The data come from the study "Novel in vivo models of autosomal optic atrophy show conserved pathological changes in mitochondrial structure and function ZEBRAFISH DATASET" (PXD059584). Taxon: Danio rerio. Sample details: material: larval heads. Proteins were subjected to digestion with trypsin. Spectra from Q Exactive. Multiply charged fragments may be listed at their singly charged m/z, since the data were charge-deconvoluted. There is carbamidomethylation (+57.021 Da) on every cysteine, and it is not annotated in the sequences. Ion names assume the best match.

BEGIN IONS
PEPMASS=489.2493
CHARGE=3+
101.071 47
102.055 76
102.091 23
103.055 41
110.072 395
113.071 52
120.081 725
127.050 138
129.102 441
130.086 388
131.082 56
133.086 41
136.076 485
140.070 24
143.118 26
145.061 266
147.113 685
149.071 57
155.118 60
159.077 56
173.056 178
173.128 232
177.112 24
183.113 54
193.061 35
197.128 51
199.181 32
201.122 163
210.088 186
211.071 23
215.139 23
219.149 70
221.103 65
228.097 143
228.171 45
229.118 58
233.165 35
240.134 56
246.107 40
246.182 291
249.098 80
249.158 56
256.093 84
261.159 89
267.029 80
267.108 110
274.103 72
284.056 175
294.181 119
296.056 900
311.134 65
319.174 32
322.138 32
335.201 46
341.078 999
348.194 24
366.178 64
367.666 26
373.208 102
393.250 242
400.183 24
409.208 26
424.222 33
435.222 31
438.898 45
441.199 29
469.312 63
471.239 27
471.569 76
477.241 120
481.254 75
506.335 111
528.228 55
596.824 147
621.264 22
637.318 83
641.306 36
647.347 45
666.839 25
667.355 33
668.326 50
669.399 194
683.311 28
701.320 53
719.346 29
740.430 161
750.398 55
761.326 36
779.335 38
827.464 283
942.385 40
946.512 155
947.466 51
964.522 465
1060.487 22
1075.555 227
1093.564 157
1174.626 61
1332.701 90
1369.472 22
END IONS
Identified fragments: y1 at 147.113; y2 at 246.182; y3 at 393.250; y3++ at 197.128; y4 at 506.335; y5 at 669.399; y5++ at 335.201; y6 at 740.430; y7 at 827.464; y8 at 964.522; y9 at 1093.564; y10++ at 596.824; y11++ at 647.347; b2 at 173.056; b3 at 274.103; y1-H2O at 129.102; y1-NH3 at 130.086; y2-H2O at 228.171; y8-H2O at 946.512; y9-H2O at 1075.555; y10-H2O at 1174.626; y12-H2O at 1332.701; y12-H2O++ at 666.839; b3-H2O at 256.093; b6-H2O at 621.264; b6-H2O++ at 311.134; b8-H2O at 779.335; b9-H2O at 942.385; a2 at 145.061; a3 at 246.107; int. GT-CO at 131.082; int. GT at 159.077; int. TV-CO at 173.128; int. TV-H2O at 183.113; int. TV at 201.122; int. VE at 229.118; int. LF-CO at 233.165; int. EH-H2O at 249.098; int. LF at 261.159; int. EH at 267.108; int. SAY at 322.138; int. AYL at 348.194; int. VEH at 366.178; int. YLF at 424.222; int. SAYL at 435.222; Imm-E at 102.055; Imm-H at 110.072; Imm-F at 120.081; Imm-Y at 136.076
Peptide matches:
1. DGTVEHSAYLFVK 99%
PTMs: none
Formula: C67H100N16O21
Calculated mass: 1464.7249 Da
Mass error: +0.8 ppm
Explained intensity: 63%
Backbone bonds with an ion: 11 of 12
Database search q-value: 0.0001
Protein match: Myomesin 2a (myom2a, E7EYE1)
Residues: 325-337